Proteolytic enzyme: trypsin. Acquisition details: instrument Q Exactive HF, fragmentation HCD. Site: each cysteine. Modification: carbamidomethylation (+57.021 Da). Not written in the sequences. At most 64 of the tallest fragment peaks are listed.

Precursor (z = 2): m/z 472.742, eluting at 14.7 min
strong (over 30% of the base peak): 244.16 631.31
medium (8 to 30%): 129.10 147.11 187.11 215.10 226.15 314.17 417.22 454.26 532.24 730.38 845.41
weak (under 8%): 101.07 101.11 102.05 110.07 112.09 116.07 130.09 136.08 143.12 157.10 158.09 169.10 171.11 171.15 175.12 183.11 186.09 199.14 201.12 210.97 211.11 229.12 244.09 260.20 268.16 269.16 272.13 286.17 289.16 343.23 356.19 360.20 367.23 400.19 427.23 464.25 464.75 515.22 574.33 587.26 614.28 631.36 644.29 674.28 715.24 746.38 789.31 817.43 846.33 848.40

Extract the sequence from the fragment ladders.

The uncharged mass of the precursor at m/z 472.742 (2+) is 943.469 Da.

y fragments, read from the C-terminus, starting with one water and one proton (19.018):
y1 175.12: +156.10 = R
y2 289.16: +114.04 = N
y3 417.22: +128.06 = Q
y4 532.24: +115.02 = D
y5 631.31: +99.07 = V
y6 730.38: +99.07 = V
y7 845.41: +115.03 = D
Spacing between the final y ion and MH+: 99.07 = V

b series from the N-terminal end, starting value H+ (1.007):
b2 215.10: +214.09 = a gap, perhaps D + V
b3 314.17: +99.07 = V

VDVVDQNR matches; calculated mass 943.472 Da.

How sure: confident, 99%
Labelled peaks:
ion	m/z
y5	631.31
y4	532.24
y6	730.38
b2	215.10
y7	845.41
y3	417.22
a2	187.11
b3	314.17
y1	175.12
internal-VV-CO	171.15
y4-NH3	515.22
internal-VV	199.14
a3	286.17
y3-NH3	400.19
y5-NH3	614.28
immonium Q	101.07
internal-DQ	244.09
y2	289.16
y1-NH3	158.09
y2-NH3	272.13
immonium R-NH3	112.09